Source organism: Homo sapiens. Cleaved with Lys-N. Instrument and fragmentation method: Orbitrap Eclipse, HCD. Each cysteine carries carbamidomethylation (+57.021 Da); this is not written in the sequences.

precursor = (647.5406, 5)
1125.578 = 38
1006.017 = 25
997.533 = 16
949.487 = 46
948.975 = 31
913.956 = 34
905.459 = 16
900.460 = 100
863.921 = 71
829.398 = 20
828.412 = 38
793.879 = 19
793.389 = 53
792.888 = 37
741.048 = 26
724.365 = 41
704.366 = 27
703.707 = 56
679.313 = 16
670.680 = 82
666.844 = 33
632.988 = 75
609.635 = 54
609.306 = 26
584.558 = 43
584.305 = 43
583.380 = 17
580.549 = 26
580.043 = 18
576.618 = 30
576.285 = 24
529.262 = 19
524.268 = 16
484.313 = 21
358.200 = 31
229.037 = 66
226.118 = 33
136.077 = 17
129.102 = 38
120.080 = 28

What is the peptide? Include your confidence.
- KLLEVSDDPQVLAVAAHDVGEYVRHYPRG (confidence 0.99)

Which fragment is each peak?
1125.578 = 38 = b10
1006.017 = 25 = unassigned
997.533 = 16 = b9
949.487 = 46 = unassigned
948.975 = 31 = y17^2
913.956 = 34 = unassigned
905.459 = 16 = unassigned
900.460 = 100 = b8
863.921 = 71 = y15^2
829.398 = 20 = unassigned
828.412 = 38 = y14^2
793.879 = 19 = unassigned
793.389 = 53 = y13^2 isotope
792.888 = 37 = y13^2
741.048 = 26 = unassigned
724.365 = 41 = y12^2
704.366 = 27 = unassigned
703.707 = 56 = y19^3
679.313 = 16 = unassigned
670.680 = 82 = y18^3
666.844 = 33 = y11^2
632.988 = 75 = y17^3
609.635 = 54 = unassigned
609.306 = 26 = y16^3
584.558 = 43 = unassigned
584.305 = 43 = unassigned
583.380 = 17 = b5
580.549 = 26 = unassigned
580.043 = 18 = unassigned
576.618 = 30 = y15^3 isotope
576.285 = 24 = y15^3
529.262 = 19 = unassigned
524.268 = 16 = unassigned
484.313 = 21 = b4
358.200 = 31 = unassigned
229.037 = 66 = unassigned
226.118 = 33 = internal PQ
136.077 = 17 = immonium Y
129.102 = 38 = unassigned
120.080 = 28 = unassigned

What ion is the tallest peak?
m/z 900.460 is identified as b8, representing the first 8 residues (KLLEVSDD), charge 1+.

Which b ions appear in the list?
b4, b5, b8, b9 and b10.